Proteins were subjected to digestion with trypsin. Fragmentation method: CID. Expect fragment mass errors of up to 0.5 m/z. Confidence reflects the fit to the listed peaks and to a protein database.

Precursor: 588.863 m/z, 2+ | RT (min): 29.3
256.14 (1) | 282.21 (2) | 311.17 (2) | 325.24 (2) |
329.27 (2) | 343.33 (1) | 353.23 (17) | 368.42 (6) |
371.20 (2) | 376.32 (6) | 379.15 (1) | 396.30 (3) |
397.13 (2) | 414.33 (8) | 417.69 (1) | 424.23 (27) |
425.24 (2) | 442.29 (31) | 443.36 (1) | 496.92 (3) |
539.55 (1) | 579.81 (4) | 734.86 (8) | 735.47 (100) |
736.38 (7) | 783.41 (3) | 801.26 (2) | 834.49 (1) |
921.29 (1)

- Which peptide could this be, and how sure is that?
  LAASVPYVK(tmt)
Estimated probability: 0.99

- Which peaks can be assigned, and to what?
  735.47 is y4; 442.29 is b5; 424.23 is b5-H2O; 414.33 is a5; 736.38 is y4 iso1; 368.42 is y4^2; 376.32 is y1; 579.81 is precursor-H2O^2; 496.92 is y7^2; 783.41 is b8-H2O; 425.24 is b5-H2O iso1; 325.24 is b4-H2O; 443.36 is b5 iso1; 256.14 is b3